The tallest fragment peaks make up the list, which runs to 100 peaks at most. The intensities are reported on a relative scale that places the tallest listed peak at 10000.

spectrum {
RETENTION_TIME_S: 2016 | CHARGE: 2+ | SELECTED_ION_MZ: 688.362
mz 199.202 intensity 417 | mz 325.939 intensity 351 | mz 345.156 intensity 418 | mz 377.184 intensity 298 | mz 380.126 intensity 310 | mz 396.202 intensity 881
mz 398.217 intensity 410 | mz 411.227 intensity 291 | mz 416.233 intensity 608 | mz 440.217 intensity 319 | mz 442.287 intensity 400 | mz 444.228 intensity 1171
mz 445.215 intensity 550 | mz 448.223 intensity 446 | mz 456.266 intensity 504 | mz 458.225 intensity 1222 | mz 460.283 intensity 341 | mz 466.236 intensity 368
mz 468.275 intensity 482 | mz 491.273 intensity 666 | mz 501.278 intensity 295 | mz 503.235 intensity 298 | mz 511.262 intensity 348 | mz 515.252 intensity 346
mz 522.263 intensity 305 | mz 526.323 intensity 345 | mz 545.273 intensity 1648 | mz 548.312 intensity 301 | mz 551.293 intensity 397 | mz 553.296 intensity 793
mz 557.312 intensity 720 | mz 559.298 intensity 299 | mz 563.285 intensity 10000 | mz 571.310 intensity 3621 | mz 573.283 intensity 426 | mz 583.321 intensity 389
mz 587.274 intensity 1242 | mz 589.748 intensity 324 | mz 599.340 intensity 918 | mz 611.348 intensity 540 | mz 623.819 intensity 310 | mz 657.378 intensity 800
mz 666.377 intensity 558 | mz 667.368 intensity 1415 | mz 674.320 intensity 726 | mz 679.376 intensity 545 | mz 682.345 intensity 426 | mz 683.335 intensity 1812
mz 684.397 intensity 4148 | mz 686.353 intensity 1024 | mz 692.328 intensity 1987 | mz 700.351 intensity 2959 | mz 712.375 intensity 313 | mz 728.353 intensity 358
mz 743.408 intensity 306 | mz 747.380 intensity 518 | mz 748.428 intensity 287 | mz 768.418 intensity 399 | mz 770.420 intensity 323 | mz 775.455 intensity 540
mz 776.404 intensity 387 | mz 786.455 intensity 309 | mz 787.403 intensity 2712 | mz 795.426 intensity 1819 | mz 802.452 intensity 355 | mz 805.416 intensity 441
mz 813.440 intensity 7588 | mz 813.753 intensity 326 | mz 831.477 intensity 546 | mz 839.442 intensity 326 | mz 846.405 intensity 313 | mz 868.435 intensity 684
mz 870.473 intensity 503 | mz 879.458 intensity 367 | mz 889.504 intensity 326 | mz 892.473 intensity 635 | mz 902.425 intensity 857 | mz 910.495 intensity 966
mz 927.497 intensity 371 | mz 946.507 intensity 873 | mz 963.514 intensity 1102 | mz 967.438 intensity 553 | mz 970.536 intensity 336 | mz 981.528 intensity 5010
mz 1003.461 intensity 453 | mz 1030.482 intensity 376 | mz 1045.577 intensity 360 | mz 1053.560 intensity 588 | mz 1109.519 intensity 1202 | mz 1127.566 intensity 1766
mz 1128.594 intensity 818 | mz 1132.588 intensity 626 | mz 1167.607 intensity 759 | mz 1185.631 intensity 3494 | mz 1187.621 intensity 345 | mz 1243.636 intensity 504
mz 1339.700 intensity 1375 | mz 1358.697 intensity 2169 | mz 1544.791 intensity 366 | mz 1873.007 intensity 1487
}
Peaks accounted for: 466.236: y5; 563.285: y6 +P; 692.328: y7 +E; 805.416: y8 +L; 571.310: b5; 684.397: b6 +L; 813.440: b7 +E; 910.495: b8 +P; 981.528: b9 +A; 1128.594: b10 +F; 1185.631: b11 +G; 377.184: y4-H2O; 448.223: y5-H2O; 545.273: y6-H2O; 674.320: y7-H2O; 787.403: y8-H2O; 553.296: b5-H2O; 666.377: b6-H2O; 667.368: b6-NH3; 795.426: b7-H2O; 892.473: b8-H2O; 963.514: b9-H2O; 1167.607: b11-H2O; 411.227: int. LEPA; 444.228: int. PAFGA; 458.225: int. IDTQ
Candidate: IIDTQLEPAFGAT, 0.99
Formula: C62H98N14O21 | Theoretical neutral mass: 1374.7031 Da | Backbone bonds with an ion: 7 of 12 | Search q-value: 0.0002 | Termini: one end was not made by the enzyme | Order not fixed by the main ion series: I1-Q5, A12-T13

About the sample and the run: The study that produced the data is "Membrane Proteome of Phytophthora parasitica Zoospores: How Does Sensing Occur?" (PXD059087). The sample was taken from Phytophthora nicotianae. The sample: material: zoospore flagella membrane fraction; time: zoospore stage; medium: V8 liquid medium, then 2% water agar for 7 days, zoospores released in water; extract: membrane-enriched (Mem-PER), SDS-PAGE gel band in-gel tryptic digest. For digestion, trypsin was used. Run on timsTOF Pro.